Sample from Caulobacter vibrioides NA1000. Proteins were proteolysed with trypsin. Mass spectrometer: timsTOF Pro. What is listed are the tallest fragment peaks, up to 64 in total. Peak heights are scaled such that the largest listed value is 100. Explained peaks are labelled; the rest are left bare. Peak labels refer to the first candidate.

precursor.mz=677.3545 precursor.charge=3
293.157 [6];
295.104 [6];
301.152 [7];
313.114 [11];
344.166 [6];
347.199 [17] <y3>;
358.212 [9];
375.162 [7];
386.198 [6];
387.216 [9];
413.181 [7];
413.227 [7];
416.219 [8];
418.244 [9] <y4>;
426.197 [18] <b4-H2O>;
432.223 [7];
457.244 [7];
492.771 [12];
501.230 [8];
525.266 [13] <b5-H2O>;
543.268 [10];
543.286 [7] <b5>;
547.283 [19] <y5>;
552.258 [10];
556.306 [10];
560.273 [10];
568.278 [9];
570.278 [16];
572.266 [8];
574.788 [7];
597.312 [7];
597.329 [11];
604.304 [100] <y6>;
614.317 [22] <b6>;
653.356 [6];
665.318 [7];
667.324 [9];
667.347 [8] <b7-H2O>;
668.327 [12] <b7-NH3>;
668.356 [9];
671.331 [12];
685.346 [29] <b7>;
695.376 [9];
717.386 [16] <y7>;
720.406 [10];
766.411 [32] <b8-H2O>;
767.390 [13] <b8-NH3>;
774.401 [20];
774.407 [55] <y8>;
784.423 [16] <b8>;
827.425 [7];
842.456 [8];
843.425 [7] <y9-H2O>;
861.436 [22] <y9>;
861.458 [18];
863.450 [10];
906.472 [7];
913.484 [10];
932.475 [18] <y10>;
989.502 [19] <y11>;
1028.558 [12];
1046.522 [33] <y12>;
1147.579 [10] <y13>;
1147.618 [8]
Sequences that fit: {"LDNTVAAVVTGGASGLGEATAR": 0.99}
Modifications: none; Calculated monoisotopic mass: 2029.0440 Da; Mass error: -1.1 ppm; Intensity explained: 57%; From protein: 3-hydroxyacyl CoA dehydrogenase (CCNA_00123, A0A0H3C4J0); Protein's organism: Caulobacter vibrioides